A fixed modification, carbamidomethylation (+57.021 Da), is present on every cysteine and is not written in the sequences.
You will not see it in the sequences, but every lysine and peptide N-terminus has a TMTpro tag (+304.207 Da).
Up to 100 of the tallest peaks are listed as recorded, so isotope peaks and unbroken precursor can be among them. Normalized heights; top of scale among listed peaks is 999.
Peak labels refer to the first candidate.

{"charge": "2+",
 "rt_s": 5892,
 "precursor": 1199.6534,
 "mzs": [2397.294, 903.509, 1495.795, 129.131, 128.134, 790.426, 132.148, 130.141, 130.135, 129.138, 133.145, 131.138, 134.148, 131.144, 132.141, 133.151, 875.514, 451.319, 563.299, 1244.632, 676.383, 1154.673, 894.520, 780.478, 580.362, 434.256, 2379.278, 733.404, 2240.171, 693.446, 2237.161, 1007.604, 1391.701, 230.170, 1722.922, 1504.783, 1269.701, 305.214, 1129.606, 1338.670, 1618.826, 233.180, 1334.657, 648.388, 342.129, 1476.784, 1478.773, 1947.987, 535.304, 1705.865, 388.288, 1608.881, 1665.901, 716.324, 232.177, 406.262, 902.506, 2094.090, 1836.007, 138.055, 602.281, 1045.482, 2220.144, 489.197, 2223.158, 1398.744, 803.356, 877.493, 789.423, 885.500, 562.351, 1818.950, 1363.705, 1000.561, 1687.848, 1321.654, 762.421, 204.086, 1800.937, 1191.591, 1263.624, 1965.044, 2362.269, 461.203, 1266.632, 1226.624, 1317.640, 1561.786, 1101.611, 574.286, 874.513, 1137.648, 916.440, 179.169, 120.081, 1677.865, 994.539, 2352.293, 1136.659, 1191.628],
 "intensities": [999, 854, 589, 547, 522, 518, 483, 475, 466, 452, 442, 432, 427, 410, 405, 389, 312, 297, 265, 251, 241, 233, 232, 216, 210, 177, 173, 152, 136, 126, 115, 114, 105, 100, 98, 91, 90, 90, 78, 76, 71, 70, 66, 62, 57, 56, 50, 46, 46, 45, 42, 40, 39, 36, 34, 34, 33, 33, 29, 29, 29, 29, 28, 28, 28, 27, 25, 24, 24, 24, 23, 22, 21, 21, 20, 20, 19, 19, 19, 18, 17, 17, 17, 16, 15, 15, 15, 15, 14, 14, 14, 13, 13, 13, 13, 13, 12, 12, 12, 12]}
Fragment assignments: 451.319 = y1 | 580.362 = y2 | 693.446 = y3 | 780.478 = y4 | 894.520 = y5 | 1007.604 = y6 | 1154.673 = y7 | 1269.701 = y8 | 1398.744 = y9 | 1495.795 = y10 | 1608.881 = y11 | 1665.901 = y12 | 1722.922 = y13 | 1836.007 = y14 | 1965.044 = y15 | 434.256 = b1 | 563.299 = b2 | 676.383 = b3 | 733.404 = b4 | 790.426 = b5 | 903.509 = b6 | 1000.561 = b7 | 1129.606 = b8 | 1244.632 = b9 | 1391.701 = b10 | 1504.783 = b11 | 1618.826 = b12 | 1705.865 = b13 | 1818.950 = b14 | 1947.987 = b15 | 562.351 = y2-H2O | 877.493 = y5-NH3 | 1136.659 = y7-H2O | 1137.648 = y7-NH3 | 1478.773 = y10-NH3 | 885.500 = b6-H2O | 1226.624 = b9-H2O | 1687.848 = b13-H2O | 1800.937 = b14-H2O | 406.262 = a1 | 535.304 = a2 | 648.388 = a3 | 875.514 = a6 | 1101.611 = a8 | 1363.705 = a10 | 1476.784 = a11 | 1677.865 = a13 | 342.129 = internal-PED | 489.197 = internal-PEDF | 602.281 = internal-PEDFL | 716.324 = internal-PEDFLN | 120.081 = F immonium | 305.214 = intact tag | 128.134 = reporter | 129.131 = reporter | 129.138 = reporter | 130.135 = reporter | 130.141 = reporter | 131.138 = reporter | 131.144 = reporter | 132.141 = reporter | 132.148 = reporter | 133.145 = reporter | 133.151 = reporter | 134.148 = reporter
Sequences that fit:
1) EELGGLPEDFLNSLEK (confidence 99%)
Formula: C95[13C]14H174N20[15N]4O35 | Calculated mass: 2397.2925 Da | Precursor error: -0.1 ppm | Matched intensity: 84% | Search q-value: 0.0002 | Source protein: Thimet oligopeptidase (Thop1, P24155) | Protein positions: 194-209 | Observed mass: 2397.292 Da

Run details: The biological material was derived from Rattus norvegicus. Sample conditions: material: hippocampus; time: aged (70 weeks old at start); tmt mix: ethanol gavage and water gavage rats; fraction: 21. The digesting enzyme was trypsin. Spectrometer: Q Exactive HF.